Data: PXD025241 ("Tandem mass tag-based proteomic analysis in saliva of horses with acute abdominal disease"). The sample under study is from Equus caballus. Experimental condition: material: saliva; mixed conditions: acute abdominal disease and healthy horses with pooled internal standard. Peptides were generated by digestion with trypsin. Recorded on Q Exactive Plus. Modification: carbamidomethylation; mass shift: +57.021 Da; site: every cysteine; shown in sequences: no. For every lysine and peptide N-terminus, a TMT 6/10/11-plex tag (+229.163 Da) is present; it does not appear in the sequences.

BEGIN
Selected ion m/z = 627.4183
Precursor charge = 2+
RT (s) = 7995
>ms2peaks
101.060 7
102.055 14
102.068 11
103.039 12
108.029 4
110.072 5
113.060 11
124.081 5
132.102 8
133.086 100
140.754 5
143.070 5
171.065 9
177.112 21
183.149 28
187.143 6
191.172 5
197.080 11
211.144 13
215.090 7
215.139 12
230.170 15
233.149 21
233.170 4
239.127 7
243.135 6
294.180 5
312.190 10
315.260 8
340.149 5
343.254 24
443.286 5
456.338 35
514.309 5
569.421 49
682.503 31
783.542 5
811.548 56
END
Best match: LLILEPLTL
Match confidence: almost certain, 99%
Other candidates: nothing close
PTMs: only the fixed ones
Molecular formula: C58[13C]4H109N10[15N]O15
Monoisotopic mass: 1252.8209 Da
Explained intensity: 58%
Backbone bonds with an ion: 7 of 8
Observed mass: 1252.822 Da
Specificity: one end was not made by the enzyme
Residues whose order the peaks leave open: P6-L7
Assigned peaks: [(811.548, "b5"), (569.421, "b3"), (456.338, "b2"), (682.503, "b4"), (183.149, "internal PL-CO"), (343.254, "b1"), (233.149, "y2"), (230.170, "whole tag"), (102.055, "imm E"), (211.144, "internal PL"), (215.139, "y2-H2O"), (312.190, "internal PLT"), (132.102, "y1"), (315.260, "a1"), (243.135, "internal LE"), (294.180, "internal PLT-H2O"), (443.286, "y4")]